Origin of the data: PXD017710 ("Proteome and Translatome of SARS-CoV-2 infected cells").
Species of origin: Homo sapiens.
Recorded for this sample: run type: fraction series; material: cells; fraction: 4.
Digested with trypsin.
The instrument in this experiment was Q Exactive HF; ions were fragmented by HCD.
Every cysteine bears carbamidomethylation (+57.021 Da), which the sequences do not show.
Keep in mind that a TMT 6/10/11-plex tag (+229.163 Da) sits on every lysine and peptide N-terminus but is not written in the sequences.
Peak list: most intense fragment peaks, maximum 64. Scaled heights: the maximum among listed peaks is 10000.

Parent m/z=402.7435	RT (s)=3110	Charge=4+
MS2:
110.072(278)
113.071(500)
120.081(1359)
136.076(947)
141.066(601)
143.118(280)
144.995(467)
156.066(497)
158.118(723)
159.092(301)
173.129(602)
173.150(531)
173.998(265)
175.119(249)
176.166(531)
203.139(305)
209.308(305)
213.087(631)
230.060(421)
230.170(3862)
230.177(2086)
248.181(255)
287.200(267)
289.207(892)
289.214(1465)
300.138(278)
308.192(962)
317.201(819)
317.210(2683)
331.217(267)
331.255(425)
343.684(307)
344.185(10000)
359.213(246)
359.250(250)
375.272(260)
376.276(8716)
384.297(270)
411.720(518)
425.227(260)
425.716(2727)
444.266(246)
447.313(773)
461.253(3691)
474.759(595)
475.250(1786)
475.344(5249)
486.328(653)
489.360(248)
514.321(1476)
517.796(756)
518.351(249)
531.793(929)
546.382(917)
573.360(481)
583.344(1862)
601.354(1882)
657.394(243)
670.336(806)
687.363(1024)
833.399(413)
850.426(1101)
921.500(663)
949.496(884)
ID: ERGDYVLAVK
ID confidence: confident, 99%
Mods: only the fixed ones
Chemical formula: C67[13C]8H124N16[15N]2O20
Calculated monoisotopic mass: 1606.9448 Da
Precursor mass error: +0.0 ppm
Intensity explained: 55%
Bonds covered: 7 of 9
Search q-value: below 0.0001
Observed mass: 1606.945 Da
Explained peaks: 136.076 (imm. Y), 230.170 (cleaved tag), 331.217 (a1), 344.185 (b4^2), 359.213 (b1), 359.250 (y1-NH3), 376.276 (y1), 425.716 (b5^2), 475.250 (b6^2), 475.344 (y2), 531.793 (b7^2), 546.382 (y3), 670.336 (b4-NH3), 687.363 (b4), 833.399 (b5-NH3), 850.426 (b5), 921.500 (a6), 949.496 (b6)